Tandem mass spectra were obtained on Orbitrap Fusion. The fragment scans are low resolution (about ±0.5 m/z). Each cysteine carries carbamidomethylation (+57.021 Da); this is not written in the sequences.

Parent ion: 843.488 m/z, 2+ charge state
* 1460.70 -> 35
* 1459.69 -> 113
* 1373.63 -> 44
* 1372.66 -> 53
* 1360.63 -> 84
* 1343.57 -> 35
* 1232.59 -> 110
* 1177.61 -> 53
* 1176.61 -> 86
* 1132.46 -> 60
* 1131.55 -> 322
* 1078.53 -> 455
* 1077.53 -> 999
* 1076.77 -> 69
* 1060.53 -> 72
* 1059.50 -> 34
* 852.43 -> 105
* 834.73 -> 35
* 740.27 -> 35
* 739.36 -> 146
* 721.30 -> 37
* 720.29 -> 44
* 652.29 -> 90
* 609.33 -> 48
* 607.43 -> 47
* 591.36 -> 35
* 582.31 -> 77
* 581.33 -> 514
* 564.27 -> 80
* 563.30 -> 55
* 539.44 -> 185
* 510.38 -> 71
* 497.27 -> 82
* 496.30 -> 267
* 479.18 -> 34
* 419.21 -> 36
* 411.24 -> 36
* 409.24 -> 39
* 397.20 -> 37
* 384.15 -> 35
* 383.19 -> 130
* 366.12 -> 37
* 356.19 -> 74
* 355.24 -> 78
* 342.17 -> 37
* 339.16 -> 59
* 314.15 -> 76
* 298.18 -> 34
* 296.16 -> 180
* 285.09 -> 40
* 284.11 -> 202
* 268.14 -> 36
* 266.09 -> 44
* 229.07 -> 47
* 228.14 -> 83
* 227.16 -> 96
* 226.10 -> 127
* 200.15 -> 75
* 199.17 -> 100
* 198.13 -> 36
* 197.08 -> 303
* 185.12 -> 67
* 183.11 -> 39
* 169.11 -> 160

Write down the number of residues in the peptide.
16 residues.

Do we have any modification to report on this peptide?
Yes. The peptide carries the following: a heavy SILAC label on K16.

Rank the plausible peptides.
LLSPVVPQISAPQSNK(+8.01), near certain

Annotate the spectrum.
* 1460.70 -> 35 y14 isotope
* 1459.69 -> 113 y14
* 1373.63 -> 44 y13 isotope
* 1372.66 -> 53 y13
* 1360.63 -> 84 unassigned
* 1343.57 -> 35 unassigned
* 1232.59 -> 110 unassigned
* 1177.61 -> 53 y11 isotope
* 1176.61 -> 86 y11
* 1132.46 -> 60 unassigned
* 1131.55 -> 322 unassigned
* 1078.53 -> 455 y10 isotope
* 1077.53 -> 999 y10
* 1076.77 -> 69 unassigned
* 1060.53 -> 72 y10-NH3
* 1059.50 -> 34 y10-H2O
* 852.43 -> 105 y8
* 834.73 -> 35 unassigned
* 740.27 -> 35 y7 isotope
* 739.36 -> 146 y7
* 721.30 -> 37 unassigned
* 720.29 -> 44 unassigned
* 652.29 -> 90 y6
* 609.33 -> 48 b6
* 607.43 -> 47 unassigned
* 591.36 -> 35 b6-H2O
* 582.31 -> 77 y5 isotope
* 581.33 -> 514 y5
* 564.27 -> 80 y5-NH3
* 563.30 -> 55 y5-H2O
* 539.44 -> 185 y10^2+
* 510.38 -> 71 b5
* 497.27 -> 82 unassigned
* 496.30 -> 267 unassigned
* 479.18 -> 34 unassigned
* 419.21 -> 36 unassigned
* 411.24 -> 36 b4
* 409.24 -> 39 unassigned
* 397.20 -> 37 unassigned
* 384.15 -> 35 unassigned
* 383.19 -> 130 a4
* 366.12 -> 37 unassigned
* 356.19 -> 74 y3
* 355.24 -> 78 unassigned
* 342.17 -> 37 unassigned
* 339.16 -> 59 y3-NH3
* 314.15 -> 76 b3
* 298.18 -> 34 unassigned
* 296.16 -> 180 b3-H2O
* 285.09 -> 40 unassigned
* 284.11 -> 202 unassigned
* 268.14 -> 36 unassigned
* 266.09 -> 44 unassigned
* 229.07 -> 47 unassigned
* 228.14 -> 83 unassigned
* 227.16 -> 96 b2
* 226.10 -> 127 unassigned
* 200.15 -> 75 unassigned
* 199.17 -> 100 a2
* 198.13 -> 36 unassigned
* 197.08 -> 303 unassigned
* 185.12 -> 67 unassigned
* 183.11 -> 39 unassigned
* 169.11 -> 160 unassigned